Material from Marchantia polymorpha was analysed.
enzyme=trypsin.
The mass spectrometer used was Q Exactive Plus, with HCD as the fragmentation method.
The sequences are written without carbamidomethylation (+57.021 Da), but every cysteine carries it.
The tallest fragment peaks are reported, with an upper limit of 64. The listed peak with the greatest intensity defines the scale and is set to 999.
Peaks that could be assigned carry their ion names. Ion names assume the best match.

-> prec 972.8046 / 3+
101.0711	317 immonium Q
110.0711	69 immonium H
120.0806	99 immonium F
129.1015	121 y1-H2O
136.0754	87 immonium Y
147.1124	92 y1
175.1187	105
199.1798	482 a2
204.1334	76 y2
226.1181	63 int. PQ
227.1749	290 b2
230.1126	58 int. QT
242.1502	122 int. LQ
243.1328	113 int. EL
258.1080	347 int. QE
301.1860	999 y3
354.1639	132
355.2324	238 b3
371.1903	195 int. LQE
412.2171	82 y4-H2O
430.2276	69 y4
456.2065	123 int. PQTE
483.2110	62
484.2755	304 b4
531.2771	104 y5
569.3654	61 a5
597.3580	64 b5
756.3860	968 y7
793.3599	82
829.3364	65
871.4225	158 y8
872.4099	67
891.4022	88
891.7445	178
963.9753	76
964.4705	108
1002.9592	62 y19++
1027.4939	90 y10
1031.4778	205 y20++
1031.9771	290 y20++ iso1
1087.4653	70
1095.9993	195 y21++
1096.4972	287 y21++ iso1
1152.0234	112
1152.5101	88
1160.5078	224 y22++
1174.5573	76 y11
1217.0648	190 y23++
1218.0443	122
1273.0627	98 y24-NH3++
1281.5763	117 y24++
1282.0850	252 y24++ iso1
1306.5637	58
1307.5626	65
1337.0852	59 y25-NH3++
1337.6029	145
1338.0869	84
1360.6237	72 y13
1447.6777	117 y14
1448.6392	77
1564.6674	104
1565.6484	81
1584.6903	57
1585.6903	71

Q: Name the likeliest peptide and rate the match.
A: LLQELEEGGSYLHSGEFGVDPQTEPGK (confidence 0.99)

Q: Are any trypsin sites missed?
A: Zero.

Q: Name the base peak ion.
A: The signal at m/z 301.1860 corresponds to y3, namely the last 3 residues (PGK), charge 1+.